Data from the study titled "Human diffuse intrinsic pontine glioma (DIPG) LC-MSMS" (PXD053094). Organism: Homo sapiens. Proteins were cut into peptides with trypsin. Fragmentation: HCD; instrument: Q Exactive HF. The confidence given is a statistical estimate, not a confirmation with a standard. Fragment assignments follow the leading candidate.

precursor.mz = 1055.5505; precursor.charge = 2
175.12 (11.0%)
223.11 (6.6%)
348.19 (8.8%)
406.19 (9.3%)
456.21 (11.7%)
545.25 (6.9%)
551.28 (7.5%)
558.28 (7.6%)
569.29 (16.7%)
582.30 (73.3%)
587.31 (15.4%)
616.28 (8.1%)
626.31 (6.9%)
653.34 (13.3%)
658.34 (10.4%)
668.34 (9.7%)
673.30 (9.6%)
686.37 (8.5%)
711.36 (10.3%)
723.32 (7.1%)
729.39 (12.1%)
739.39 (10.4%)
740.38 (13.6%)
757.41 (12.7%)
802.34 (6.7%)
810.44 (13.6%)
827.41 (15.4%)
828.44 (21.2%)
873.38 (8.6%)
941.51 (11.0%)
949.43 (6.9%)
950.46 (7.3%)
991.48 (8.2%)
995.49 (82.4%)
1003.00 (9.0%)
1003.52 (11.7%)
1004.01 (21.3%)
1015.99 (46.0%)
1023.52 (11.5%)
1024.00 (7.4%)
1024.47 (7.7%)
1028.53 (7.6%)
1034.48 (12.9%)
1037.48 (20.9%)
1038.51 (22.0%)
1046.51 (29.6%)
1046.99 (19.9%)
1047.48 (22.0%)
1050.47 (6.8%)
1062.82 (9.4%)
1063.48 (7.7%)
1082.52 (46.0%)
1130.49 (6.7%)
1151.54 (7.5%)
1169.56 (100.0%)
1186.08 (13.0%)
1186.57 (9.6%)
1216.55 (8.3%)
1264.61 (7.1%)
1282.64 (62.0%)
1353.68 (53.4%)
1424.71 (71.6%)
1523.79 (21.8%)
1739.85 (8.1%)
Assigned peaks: 348.19 = y4, 582.30 = y6 +PH, 653.34 = y7 +A, 740.38 = y8 +S, 827.41 = y9 +S, 995.49 = y11 +PA, 1082.52 = y12 +S, 1169.56 = y13 +S, 1282.64 = y14 +L, 1353.68 = y15 +A, 1424.71 = y16 +A, 1523.79 = y17 +V, 1739.85 = y19 +SE, 587.31 = b6, 686.37 = b7 +V, 757.41 = b8 +A, 828.44 = b9 +A, 1151.54 = y13-H2O, 1264.61 = y14-H2O, 668.34 = y15-H2O++, 569.29 = b6-H2O, 739.39 = b8-H2O, 810.44 = b9-H2O
Top hit: VLSASEVAALSSPASSAPHSGGK (0.99)
Modifications: none
Formula: C89H148N26O33
Theoretical neutral mass: 2109.0702 Da
Precursor error: +7.7 ppm
Explained intensity: 59%
Bonds covered: 13 of 22
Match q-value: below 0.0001
Taxon: Homo sapiens
Measured neutral mass: 2109.086 Da
Order taken from the database: V1-A4, S5-E6, P13-A14, P18-H19, S20-K23